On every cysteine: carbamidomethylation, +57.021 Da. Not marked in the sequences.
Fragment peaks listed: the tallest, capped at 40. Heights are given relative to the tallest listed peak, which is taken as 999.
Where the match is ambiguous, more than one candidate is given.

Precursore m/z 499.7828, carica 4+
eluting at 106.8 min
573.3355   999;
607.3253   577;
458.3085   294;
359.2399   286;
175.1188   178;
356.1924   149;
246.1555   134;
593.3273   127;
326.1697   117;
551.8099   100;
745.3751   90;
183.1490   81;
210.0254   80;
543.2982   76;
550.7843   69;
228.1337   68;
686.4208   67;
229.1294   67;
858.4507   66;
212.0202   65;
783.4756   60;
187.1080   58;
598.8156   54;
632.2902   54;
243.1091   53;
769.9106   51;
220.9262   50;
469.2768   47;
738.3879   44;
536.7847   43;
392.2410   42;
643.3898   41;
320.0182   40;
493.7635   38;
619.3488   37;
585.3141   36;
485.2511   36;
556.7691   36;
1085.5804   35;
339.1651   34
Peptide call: LNQILAHHTGQPLDVIAR
Reliability: firm
PTMs: none
Elemental formula: C88H146N28O25
Calculated mass: 1995.1014 Da
Explained intensity: 74%
Bonds covered: 11 of 17
Protein's organism: Pseudomonas aeruginosa
Observed mass: 1995.102 Da
Fragment matches: y5 (573.34), b11++ (607.33), y4 (458.31), y3 (359.24), y1 (175.12), b3 (356.19), y2 (246.16), int. PLD (326.17), b10++ (543.30), b2 (228.13), y6 (686.42), y2-NH3 (229.13), y7 (783.48), b11-NH3++ (598.82), int. NQ (243.11), b14++ (769.91), b4 (469.28), y7++ (392.24), b10 (1085.58), b3-NH3 (339.17)

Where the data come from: The analysed material came from Pseudomonas aeruginosa PAO1. Enzyme used for proteolysis: trypsin. Instrument = Q Exactive.